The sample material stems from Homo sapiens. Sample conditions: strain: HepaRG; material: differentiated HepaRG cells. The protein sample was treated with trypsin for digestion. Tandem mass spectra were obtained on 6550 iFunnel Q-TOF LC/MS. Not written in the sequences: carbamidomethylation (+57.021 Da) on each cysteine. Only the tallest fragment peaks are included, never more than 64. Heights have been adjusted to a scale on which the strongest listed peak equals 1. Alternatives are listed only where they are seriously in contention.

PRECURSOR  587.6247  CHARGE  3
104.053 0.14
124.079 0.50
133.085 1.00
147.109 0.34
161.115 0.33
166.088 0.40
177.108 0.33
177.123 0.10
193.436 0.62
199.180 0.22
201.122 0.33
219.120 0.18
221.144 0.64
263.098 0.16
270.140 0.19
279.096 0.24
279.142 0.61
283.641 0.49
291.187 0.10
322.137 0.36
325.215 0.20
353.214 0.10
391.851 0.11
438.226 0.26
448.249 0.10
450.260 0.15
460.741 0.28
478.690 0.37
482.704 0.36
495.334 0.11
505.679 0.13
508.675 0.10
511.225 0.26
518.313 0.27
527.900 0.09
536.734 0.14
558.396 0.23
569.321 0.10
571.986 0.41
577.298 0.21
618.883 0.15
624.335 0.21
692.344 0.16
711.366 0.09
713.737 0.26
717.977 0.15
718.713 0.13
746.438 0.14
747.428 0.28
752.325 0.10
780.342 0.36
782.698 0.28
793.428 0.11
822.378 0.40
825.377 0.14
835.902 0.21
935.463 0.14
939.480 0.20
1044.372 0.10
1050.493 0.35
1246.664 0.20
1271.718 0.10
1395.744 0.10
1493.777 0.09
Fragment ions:
822.38 → y(7)
322.14 → b(3)
1050.49 → y(9)
147.11 → y(1)
577.30 → y(5)
939.48 → b(8)
935.46 → y(8)
104.05 → imm(M)
711.37 → b(6)
Top candidate: SSFIIYDIMNELMGK [highly likely, 90%]
Elemental formula: C79H125N17O24S2
Mass error: -0.1 ppm
Intensity explained: 14%
Bond coverage: 6 of 14
From protein: Small ribosomal subunit protein mS39 (PTCD3, Q96EY7)
Protein's organism: Homo sapiens
Observed mass: 1759.852 Da
Residues the ladder does not order: S1-F3, I4-Y6, M9-N10, E11-G14